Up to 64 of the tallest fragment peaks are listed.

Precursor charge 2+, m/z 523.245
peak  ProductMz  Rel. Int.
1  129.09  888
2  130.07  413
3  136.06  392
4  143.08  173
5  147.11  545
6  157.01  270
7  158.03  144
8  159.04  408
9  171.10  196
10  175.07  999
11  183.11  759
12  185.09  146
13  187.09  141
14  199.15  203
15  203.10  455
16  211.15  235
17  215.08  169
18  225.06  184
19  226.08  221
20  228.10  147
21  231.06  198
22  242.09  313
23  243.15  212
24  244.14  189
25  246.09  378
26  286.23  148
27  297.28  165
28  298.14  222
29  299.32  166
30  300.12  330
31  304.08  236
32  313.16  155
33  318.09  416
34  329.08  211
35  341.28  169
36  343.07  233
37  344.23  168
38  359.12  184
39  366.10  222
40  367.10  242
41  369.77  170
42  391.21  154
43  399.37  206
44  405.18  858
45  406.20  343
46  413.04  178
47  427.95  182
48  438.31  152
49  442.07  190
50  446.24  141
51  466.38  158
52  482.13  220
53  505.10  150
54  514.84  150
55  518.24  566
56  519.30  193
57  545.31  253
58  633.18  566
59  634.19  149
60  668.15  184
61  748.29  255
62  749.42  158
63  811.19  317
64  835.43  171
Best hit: (-17.03)-QVSDDLTER
How sure: 0.99
Calculated monoisotopic mass: 1044.4724 Da
Species: Mus musculus
Precursor neutral mass: 1044.475 Da
Order not shown by the fragments: Q1-V2
Interpreted peaks: 175.07 [y1]; 183.11 [a2]; 211.15 [b2]; 298.14 [b3]; 304.08 [y2]; 405.18 [y3]; 413.04 [b4]; 518.24 [y4]; 519.30 [y4 iso1]; 633.18 [y5]; 634.19 [y5 iso1]; 748.29 [y6]; 749.42 [y6 iso1]; 835.43 [y7]

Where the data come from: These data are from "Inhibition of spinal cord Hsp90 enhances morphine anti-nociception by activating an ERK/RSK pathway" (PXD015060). Organism: Mus musculus. The sample: material: spinal cord lysate; extract: SDS-PAGE gel slice, in-gel trypsin digest. The peptides were measured on Orbitrap Fusion Lumos. Fragment masses are of low resolution, good to about 0.5 m/z.